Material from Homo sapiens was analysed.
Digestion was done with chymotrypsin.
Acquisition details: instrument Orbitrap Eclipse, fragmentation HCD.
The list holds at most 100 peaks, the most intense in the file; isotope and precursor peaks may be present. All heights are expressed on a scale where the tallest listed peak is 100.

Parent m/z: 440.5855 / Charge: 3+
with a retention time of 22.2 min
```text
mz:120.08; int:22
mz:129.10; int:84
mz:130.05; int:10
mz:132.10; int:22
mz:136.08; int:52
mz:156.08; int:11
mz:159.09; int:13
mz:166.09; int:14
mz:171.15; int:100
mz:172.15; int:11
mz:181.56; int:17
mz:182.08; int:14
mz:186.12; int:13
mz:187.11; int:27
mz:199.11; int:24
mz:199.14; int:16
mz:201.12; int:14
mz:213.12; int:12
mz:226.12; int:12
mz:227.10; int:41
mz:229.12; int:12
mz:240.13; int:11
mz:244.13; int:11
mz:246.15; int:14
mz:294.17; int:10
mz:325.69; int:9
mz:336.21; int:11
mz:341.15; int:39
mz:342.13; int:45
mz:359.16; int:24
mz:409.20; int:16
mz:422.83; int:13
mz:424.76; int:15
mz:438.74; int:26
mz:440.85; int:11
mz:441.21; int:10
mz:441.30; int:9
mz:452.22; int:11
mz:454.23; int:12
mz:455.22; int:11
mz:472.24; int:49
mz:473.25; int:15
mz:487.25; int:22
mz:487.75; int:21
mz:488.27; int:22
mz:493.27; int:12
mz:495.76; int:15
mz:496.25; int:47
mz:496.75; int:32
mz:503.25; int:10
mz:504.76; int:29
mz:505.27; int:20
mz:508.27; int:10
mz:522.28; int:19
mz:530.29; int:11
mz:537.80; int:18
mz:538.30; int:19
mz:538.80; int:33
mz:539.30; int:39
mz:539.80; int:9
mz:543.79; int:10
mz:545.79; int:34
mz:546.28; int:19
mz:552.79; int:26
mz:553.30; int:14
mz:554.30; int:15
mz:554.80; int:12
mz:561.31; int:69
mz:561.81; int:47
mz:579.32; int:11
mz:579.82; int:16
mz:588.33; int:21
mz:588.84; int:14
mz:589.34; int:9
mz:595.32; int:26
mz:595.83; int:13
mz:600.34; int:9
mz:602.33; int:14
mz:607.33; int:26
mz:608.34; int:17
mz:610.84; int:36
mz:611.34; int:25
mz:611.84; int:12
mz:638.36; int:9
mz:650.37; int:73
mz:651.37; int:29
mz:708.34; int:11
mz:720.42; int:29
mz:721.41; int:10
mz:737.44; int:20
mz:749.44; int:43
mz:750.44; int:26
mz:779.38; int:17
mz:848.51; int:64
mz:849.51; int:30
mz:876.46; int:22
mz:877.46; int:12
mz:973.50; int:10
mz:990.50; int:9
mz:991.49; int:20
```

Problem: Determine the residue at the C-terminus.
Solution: Leucine or isoleucine (L/I).

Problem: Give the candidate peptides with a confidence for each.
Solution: VVHRDLKPENL
Confidence: very strong

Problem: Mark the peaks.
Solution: 132.10 -> y1, 246.15 -> y2, 472.24 -> y4, 600.34 -> y5, 561.31 -> y9^2, 610.84 -> y10^2, 199.14 -> b2, 336.21 -> b3, 607.33 -> b5, 720.42 -> b6, 848.51 -> b7, 424.76 -> b7^2, 537.80 -> b9^2, 229.12 -> y2-NH3, 454.23 -> y4-H2O, 552.79 -> y9-NH3^2, 602.33 -> y10-NH3^2, 171.15 -> a2, 341.15 -> internal-PEN, 409.20 -> internal-HRD, 508.27 -> internal-VHRD, 522.28 -> internal-HRDL, 172.15 -> a2 13C, 473.25 -> y4 13C, 538.30 -> b9^2 13C, 553.30 -> y9-NH3^2 13C, 561.81 -> y9^2 13C, 611.34 -> y10^2 13C, 611.84 -> y10^2 13C2, 849.51 -> b7 13C

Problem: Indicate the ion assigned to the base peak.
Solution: Peak at m/z 171.15, assigned a2: the first 2 residues (VV), charge 1+, minus CO.

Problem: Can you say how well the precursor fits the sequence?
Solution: Calc. m/z 440.5859, error -0.8 ppm.

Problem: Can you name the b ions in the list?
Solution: b2, b3, b5, b6, b7 and b9.